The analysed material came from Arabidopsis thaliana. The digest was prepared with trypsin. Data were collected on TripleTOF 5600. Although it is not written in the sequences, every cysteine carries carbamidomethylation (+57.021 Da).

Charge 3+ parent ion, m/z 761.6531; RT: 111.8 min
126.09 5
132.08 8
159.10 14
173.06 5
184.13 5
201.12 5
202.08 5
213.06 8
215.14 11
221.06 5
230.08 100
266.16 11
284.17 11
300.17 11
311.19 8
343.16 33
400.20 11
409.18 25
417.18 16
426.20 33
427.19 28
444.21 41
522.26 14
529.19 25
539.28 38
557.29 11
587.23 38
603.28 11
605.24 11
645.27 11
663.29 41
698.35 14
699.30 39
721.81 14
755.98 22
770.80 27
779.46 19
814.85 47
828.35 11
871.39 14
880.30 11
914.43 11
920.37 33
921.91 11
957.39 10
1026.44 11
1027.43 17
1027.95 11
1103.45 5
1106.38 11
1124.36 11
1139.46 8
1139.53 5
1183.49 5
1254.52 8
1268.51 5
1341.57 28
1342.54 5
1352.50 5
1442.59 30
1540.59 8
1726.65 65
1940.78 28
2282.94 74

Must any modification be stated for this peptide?
Yes, phosphorylation on S11.

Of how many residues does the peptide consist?
20 residues in total.

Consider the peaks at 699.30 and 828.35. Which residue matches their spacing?
Observed difference: 129.05. Matching residue: glutamate (E). Residue mass: 129.04.

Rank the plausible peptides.
DNLTLWTSDIS(ph)EEGGDDAHK, 98%

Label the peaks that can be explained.
* 284.17 = y2
* 699.30 = y7
* 828.35 = y8
* 957.39 = y9
* 1352.50 = y12
* 1540.59 = y14
* 770.80 = y14(2+)
* 1726.65 = y15
* 920.37 = y16(2+)
* 1940.78 = y17
* 1027.43 = y18(2+)
* 230.08 = b2
* 343.16 = b3
* 444.21 = b4
* 557.29 = b5
* 1106.38 = y10-H2O
* 1254.52 = y12-H3PO4
* 1341.57 = y13-H3PO4
* 1442.59 = y14-H3PO4
* 721.81 = y14-H3PO4(2+)
* 814.85 = y15-H3PO4(2+)
* 871.39 = y16-H3PO4(2+)
* 921.91 = y17-H3PO4(2+)
* 426.20 = b4-H2O
* 427.19 = b4-NH3
* 539.28 = b5-H2O
* 914.43 = b8-NH3
* 202.08 = a2
* 755.98 = p-NH3(3+)
* 2282.94 = p
* 173.06 = GD internal
* 300.17 = LW internal

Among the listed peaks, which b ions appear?
b2, b3, b4 and b5.

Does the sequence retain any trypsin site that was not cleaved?
None present.